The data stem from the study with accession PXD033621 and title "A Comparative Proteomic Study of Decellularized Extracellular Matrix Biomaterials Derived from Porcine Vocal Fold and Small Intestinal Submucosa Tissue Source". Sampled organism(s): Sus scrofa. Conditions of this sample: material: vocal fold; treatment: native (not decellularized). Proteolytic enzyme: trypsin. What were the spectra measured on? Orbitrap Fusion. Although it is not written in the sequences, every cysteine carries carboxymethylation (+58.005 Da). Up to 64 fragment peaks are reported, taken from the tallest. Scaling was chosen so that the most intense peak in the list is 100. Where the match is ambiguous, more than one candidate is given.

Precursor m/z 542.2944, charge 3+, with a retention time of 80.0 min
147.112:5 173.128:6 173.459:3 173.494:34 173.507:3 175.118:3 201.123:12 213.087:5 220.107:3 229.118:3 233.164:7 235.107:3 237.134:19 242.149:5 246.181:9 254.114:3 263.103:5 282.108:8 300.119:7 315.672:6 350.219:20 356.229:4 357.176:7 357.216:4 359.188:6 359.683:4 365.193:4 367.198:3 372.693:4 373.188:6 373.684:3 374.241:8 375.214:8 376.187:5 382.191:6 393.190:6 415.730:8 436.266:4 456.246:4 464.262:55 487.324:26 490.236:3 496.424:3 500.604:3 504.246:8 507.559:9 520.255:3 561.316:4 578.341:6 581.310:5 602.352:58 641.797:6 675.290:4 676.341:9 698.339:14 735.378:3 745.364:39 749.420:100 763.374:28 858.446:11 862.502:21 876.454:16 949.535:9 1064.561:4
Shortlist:
  VHINPN[Deamidated]SLFDIQVK: 0.99
Precursor error: -0.4 ppm
Matched intensity: 79%
Bond coverage: 12 of 13
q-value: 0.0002
Observed mass: 1623.861 Da
Peak identities: 147.112 y1, 173.128 internal SL-CO, 201.123 internal SL, 213.087 internal PN[Deamidated], 229.118 internal DI, 235.107 internal FD-CO, 237.134 b2, 242.149 internal IQ, 246.181 y2, 263.103 internal FD, 282.108 internal PN[Deamidated]S-H2O, 300.119 internal PN[Deamidated]S, 350.219 b3, 356.229 y3-H2O, 357.176 internal DIQ, 357.216 y3-NH3, 365.193 internal HIN, 373.188 b7-H2O²⁺, 374.241 y3, 375.214 y6²⁺, 376.187 internal LFD, 382.191 b7²⁺, 436.266 a4, 456.246 internal DIQV, 464.262 b4, 487.324 y4, 504.246 internal FDIQ, 561.316 b5, 581.310 y10²⁺, 602.352 y5, 676.341 b6, 735.378 a7, 745.364 b7-H2O, 749.420 y6, 763.374 b7, 858.446 b8-H2O, 862.502 y7, 876.454 b8, 949.535 y8, 1064.561 y9